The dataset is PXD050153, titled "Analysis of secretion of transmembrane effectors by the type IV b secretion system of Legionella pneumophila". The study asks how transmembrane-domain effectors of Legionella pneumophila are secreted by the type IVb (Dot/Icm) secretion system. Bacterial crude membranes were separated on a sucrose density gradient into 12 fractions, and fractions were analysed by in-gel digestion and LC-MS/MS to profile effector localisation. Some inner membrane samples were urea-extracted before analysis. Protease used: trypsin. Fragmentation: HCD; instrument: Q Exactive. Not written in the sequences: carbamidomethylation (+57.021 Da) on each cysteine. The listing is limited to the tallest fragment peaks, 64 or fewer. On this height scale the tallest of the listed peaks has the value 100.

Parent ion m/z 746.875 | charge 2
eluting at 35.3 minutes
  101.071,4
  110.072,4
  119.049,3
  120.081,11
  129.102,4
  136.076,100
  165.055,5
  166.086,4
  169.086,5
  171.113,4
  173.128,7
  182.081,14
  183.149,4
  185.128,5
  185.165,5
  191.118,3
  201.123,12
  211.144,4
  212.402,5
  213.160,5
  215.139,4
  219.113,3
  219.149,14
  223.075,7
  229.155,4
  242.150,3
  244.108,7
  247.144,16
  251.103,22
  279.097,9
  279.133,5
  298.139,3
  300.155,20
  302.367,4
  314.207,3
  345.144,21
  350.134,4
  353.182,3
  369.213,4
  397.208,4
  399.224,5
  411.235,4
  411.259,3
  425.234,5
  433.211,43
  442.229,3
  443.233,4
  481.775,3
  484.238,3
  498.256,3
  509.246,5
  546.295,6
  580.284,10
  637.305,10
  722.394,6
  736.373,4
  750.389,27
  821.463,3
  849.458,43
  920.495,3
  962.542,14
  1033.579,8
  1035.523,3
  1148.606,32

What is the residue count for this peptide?
Residue count: 14.

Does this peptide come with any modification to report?
No, none.

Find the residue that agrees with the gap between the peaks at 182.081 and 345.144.
The spacing comes out at 163.063. That corresponds to tyrosine (Y), residue mass 163.063.

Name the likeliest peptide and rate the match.
LGNSHAGIVLADYY (confidence 0.99)

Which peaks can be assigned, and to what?
mz,ion
110.072,imm H
136.076,imm Y
171.113,b2
182.081,y1
185.128,int LA
185.165,int IV-CO
213.160,int IV
242.150,int AGI
251.103,int DY-CO
279.097,int DY
300.155,int LAD
345.144,y2
350.134,int ADY
399.224,int VLAD
425.234,b9^2
481.775,b10^2
509.246,b5
580.284,b6
637.305,b7
722.394,a8
750.389,b8
821.463,a9
849.458,b9
962.542,b10
1033.579,b11
1148.606,b12

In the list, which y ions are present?
y1 and y2.

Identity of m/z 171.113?
The peak at m/z 171.113 is assigned to b2, which represents the first 2 residues (LG), charge 1+.